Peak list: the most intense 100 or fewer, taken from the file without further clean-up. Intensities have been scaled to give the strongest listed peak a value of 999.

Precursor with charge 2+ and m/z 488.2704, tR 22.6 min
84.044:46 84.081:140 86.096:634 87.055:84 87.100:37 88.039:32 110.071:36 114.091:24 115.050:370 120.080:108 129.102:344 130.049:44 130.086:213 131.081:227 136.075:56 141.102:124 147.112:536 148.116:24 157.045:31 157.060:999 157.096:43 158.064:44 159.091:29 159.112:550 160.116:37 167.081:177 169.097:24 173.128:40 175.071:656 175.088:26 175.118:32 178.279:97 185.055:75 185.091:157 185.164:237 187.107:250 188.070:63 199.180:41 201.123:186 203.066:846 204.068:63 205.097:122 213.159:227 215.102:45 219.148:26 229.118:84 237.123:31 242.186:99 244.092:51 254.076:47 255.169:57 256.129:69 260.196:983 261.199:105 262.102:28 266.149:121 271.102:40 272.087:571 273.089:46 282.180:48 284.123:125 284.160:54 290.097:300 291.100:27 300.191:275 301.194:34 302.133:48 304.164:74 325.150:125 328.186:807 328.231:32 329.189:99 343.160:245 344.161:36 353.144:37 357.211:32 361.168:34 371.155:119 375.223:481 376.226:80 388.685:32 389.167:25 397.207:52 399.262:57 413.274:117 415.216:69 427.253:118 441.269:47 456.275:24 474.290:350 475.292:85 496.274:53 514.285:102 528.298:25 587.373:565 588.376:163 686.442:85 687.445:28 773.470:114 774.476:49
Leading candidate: SDSVLVDIK
Chance of being right: 0.99
Modifications: none | Intensity explained: 72% | Backbone bonds with an ion: 7 of 8 | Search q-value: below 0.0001 | Species: Homo sapiens
Identified fragments: 147.112 is y1, 260.196 is y2, 375.223 is y3, 474.290 is y4, 587.373 is y5, 686.442 is y6, 773.470 is y7, 203.066 is b2, 290.097 is b3, 389.167 is b4, 129.102 is y1-H2O, 130.086 is y1-NH3, 242.186 is y2-H2O, 357.211 is y3-H2O, 456.275 is y4-H2O, 185.055 is b2-H2O, 272.087 is b3-H2O, 371.155 is b4-H2O, 175.071 is a2, 262.102 is a3, 361.168 is a4, 159.112 is internal SV-CO, 169.097 is internal SV-H2O, 185.164 is internal VL-CO, 187.107 is internal SV, 201.123 is internal DI-CO, 213.159 is internal VL, 215.102 is internal VD, 229.118 is internal DI, 282.180 is internal SVL-H2O, 284.123 is internal DSV-H2O, 300.191 is internal SVL, 302.133 is internal DSV, 328.186 is internal LVD, 399.262 is internal SVLV, 415.216 is internal DSVL, 427.253 is internal VLVD, 441.269 is internal LVDI, 84.081 is Imm-K-NH3, 86.096 is Imm-L/I, 88.039 is Imm-D, 87.100 is Imm-L/I iso1, 148.116 is y1 iso1, 160.116 is internal SV-CO iso1, 204.068 is b2 iso1, 261.199 is y2 iso1, 273.089 is b3-H2O iso1, 291.100 is b3 iso1, 301.194 is internal SVL iso1, 329.189 is internal LVD iso1, 376.226 is y3 iso1, 475.292 is y4 iso1, 588.376 is y5 iso1, 687.445 is y6 iso1, 774.476 is y7 iso1

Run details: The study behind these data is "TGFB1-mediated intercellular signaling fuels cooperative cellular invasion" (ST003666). The sample is from Homo sapiens. Recorded for this sample: material: conditioned medium; strain: leader subpopulation. Digest: trypsin. These are HCD spectra acquired on Thermo Orbitrap Fusion Lumos Tribrid.